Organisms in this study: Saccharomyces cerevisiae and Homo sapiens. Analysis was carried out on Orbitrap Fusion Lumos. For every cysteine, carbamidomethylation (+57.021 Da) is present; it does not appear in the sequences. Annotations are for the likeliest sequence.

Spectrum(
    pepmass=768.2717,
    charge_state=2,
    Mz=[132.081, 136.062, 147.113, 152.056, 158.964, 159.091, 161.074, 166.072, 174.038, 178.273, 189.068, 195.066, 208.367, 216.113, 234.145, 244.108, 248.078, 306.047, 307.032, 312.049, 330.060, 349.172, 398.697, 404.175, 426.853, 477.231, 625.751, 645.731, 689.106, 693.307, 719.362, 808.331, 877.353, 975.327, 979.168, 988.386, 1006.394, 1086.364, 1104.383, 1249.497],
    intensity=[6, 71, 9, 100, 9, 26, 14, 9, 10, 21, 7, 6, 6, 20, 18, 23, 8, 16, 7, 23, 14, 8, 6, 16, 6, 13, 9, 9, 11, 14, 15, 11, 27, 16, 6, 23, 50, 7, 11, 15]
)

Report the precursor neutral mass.
1534.529 Da. Working: subtract the proton mass 1.00728 from the m/z, then multiply by 2.

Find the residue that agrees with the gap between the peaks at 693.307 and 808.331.
The spacing of 115.024 matches aspartate (D), whose residue mass is 115.027.

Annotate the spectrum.
147.11 -> y1; 234.15 -> y2; 349.17 -> y3; 477.23 -> y4; 693.31 -> y6; 808.33 -> y7; 975.33 -> y8; 645.73 -> y10 2+; 189.07 -> b2; 877.35 -> y8-H3PO4; 1006.39 -> y9-H3PO4; 1086.36 -> y9-H2O; 1249.50 -> y11-H3PO4; 161.07 -> a2; 159.09 -> W immonium

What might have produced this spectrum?
#1 GMGWES(ph)DSEQDSK | 98%

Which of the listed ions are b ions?
b2.

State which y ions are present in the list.
y1, y2, y3, y4, y6, y7, y8 and y10.

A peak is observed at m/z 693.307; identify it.
m/z 693.307 = y6; the last 6 residues (SEQDSK), charge 1+.

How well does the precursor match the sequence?
The calculated m/z is 768.2714, so the error is +0.3 ppm.